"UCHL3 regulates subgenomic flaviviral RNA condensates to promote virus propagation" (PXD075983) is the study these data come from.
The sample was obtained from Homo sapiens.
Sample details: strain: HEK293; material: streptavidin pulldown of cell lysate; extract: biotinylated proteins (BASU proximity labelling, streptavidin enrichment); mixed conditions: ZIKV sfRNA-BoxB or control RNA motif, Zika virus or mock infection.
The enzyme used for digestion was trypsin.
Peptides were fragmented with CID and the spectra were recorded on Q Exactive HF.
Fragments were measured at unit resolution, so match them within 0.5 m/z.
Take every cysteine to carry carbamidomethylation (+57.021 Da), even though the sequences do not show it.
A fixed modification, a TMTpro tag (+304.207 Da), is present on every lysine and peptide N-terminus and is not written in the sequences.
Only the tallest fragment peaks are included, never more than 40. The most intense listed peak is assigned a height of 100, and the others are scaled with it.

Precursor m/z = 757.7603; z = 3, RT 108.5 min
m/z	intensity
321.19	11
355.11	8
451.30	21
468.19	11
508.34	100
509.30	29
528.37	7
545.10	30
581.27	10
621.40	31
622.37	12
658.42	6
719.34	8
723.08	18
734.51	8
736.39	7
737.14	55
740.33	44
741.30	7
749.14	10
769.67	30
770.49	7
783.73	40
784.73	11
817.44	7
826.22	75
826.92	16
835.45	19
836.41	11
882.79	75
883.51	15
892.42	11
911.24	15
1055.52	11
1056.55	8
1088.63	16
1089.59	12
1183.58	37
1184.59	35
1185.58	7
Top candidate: CVATVGYQPQELLGK
Probability: 99%
Close rivals: -
PTMs: only the fixed ones
Molecular formula: C89[13C]14H169N21[15N]4O29S
Theoretical neutral mass: 2270.2590 Da
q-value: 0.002
Species: Homo sapiens
Precursor neutral mass: 2270.259 Da
Marked peaks:
y1: 451.30
y2: 508.34
y3: 621.40
y4: 734.51
y7: 1088.63
y7++: 545.10
b4: 736.39
b5: 835.45
b6: 892.42
b7: 1055.52
b7++: 528.37
b8: 1183.58
b11++: 769.67
b12++: 826.22
b13++: 882.79
b14++: 911.24
y2 iso1: 509.30
y3 iso1: 622.37
b5 iso1: 836.41
b7 iso1: 1056.55
y7 iso1: 1089.59
b8 iso1: 1184.59